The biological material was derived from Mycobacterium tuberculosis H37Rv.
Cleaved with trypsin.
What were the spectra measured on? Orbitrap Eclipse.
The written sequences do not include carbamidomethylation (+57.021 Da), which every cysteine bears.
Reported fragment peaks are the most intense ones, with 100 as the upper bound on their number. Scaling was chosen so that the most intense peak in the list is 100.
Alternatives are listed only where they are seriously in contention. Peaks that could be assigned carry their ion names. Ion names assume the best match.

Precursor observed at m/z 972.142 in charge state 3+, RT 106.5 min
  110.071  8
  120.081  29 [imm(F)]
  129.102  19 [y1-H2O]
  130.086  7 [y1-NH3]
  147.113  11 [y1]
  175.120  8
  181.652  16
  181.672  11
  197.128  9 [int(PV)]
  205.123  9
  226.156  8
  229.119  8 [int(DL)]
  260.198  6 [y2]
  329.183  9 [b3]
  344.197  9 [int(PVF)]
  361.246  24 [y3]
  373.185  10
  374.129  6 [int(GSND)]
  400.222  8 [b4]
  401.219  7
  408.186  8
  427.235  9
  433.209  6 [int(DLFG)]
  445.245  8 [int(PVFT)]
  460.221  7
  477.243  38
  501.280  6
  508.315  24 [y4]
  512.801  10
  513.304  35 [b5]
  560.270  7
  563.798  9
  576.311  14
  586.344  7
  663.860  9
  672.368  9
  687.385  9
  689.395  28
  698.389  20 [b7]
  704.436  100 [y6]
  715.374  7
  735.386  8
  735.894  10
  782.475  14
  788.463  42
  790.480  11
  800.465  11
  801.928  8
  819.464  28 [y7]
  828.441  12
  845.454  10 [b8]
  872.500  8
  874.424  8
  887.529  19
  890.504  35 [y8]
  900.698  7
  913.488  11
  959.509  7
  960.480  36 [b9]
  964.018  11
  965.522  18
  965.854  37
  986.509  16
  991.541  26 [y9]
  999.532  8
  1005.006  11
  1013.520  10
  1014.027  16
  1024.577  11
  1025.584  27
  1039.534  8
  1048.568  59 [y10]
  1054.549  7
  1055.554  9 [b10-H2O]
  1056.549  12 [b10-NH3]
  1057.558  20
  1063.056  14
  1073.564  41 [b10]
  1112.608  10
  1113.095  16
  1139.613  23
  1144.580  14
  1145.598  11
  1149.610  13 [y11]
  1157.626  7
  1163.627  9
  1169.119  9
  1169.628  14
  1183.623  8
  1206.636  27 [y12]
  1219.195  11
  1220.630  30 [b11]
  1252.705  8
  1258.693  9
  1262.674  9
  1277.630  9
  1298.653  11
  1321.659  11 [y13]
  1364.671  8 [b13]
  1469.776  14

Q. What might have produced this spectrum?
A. KAEALGQFDLFGSNDDGTGTADPVFTIK (0.99)
Likely also present: KPFQSVIADTGISVSEIDHVVLVGGSTR, 3+, precursor 971.19. Ions: 175.120 [y1], 226.156 [b2], 477.243 [y5], 501.280 [b4], 576.311 [y6], 687.385 [b6], 689.395 [y7], 788.463 [y8], 800.465 [b7], 887.529 [y9], 1139.613 [y11], 1252.705 [y12]